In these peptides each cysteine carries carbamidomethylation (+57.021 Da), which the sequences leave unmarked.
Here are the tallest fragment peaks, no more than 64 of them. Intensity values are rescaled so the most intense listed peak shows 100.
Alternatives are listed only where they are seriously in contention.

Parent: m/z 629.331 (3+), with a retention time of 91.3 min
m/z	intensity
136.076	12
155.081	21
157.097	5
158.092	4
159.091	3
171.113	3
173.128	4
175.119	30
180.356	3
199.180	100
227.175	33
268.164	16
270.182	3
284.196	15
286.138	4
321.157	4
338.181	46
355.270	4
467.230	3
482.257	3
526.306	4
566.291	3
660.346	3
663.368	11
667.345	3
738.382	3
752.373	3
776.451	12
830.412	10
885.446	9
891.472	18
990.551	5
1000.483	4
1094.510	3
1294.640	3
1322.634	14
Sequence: LLGVEAFRDFATVEYR
Estimated confidence: confident, 99%
Mods: none
Formula: C87H132N22O25
Theoretical neutral mass: 1884.9734 Da
Share of listed intensity explained: 70%
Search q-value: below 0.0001
Order taken from the database: E5-R8
Ion assignments: 136.076 -> Imm-Y | 157.097 -> int(GV) | 158.092 -> y1-NH3 | 171.113 -> int(LG) | 175.119 -> y1 | 199.180 -> a2 | 227.175 -> b2 | 270.182 -> int(LGV) | 284.196 -> b3 | 286.138 -> int(GVE) | 321.157 -> y2-NH3 | 338.181 -> y2 | 467.230 -> y3 | 566.291 -> y4 | 667.345 -> y5 | 738.382 -> y6 | 752.373 -> y12^2+ | 830.412 -> y14^2+ | 885.446 -> y7 | 1000.483 -> y8

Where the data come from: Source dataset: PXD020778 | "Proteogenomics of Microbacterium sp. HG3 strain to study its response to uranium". Origin (species): Microbacterium sp. Conditions of this sample: strain: HG3. The peptides result from digestion with trypsin. Spectrometer: Q Exactive HF.